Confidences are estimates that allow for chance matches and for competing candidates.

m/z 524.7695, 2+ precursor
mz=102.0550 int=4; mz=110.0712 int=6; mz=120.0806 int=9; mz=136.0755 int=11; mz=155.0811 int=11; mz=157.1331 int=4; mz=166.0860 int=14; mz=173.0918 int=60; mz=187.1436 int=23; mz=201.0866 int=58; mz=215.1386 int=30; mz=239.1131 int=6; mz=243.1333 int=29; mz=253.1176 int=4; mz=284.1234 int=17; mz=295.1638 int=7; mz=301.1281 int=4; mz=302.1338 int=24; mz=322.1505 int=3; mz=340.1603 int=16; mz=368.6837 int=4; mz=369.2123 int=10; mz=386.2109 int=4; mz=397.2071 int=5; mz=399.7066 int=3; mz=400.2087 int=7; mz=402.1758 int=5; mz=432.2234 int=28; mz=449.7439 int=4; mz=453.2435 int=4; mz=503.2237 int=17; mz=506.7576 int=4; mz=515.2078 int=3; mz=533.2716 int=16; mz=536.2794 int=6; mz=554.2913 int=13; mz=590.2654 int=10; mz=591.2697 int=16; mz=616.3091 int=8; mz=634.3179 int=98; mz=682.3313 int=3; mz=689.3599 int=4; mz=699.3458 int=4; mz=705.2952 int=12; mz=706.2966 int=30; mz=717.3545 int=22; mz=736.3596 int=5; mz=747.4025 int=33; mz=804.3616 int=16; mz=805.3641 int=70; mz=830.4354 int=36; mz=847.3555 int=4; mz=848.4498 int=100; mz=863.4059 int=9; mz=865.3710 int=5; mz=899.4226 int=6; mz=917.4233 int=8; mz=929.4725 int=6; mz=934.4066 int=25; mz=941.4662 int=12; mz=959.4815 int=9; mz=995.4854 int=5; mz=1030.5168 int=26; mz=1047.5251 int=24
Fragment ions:
- y2 +YL, 295.1638
- y3 +H, 432.2234
- y4 +T, 533.2716
- y5 +T, 634.3179
- y6 +I, 747.4025
- y7 +T, 848.4498
- b2 +AE, 201.0866
- b3 +T, 302.1338
- y5-H2O, 616.3091
- y7-H2O, 830.4354
- y8-H2O, 959.4815
- b3-H2O, 284.1234
- b4-H2O, 397.2071
- b7-H2O, 736.3596
- b7-H2O^2, 368.6837
- b8-H2O, 899.4226
- a2, 173.0918
- internal-TI-CO, 187.1436
- internal-TI, 215.1386
- internal-TH, 239.1131
- internal-HY, 301.1281
- internal-TTH-H2O, 322.1505
- internal-TTH, 340.1603
- internal-THY, 402.1758
- internal-ITTH, 453.2435
- internal-TTHY, 503.2237
- immonium E, 102.0550
- immonium H, 110.0712
- immonium Y, 136.0755
Proposed sequence: AETITTHYL
How sure: confident, 99%
Calculated mass: 1047.5237 Da; Precursor error: +0.7 ppm; Explained intensity: 60%; Cleavages seen: 6 of 8; Precursor neutral mass: 1047.524 Da

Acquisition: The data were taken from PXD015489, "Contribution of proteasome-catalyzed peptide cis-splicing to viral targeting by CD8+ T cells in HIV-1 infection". This sample is of Homo sapiens origin. Cells lysed, HLA-I complexes immunoprecipitated with W6/32, peptides acid-eluted, RP-HPLC fractionated (odd/even pools without beta2-microglobulin), label-free LC-MS/MS on Orbitrap Fusion Lumos with de novo sequencing. Experimental condition: strain: C8166; material: T cell line cells; treatment: HIV-1 IIIB infection; extract: HLA class I-bound peptides (W6/32 immunoprecipitation). No protease was used to prepare these peptides. The instrument was Orbitrap Fusion Lumos.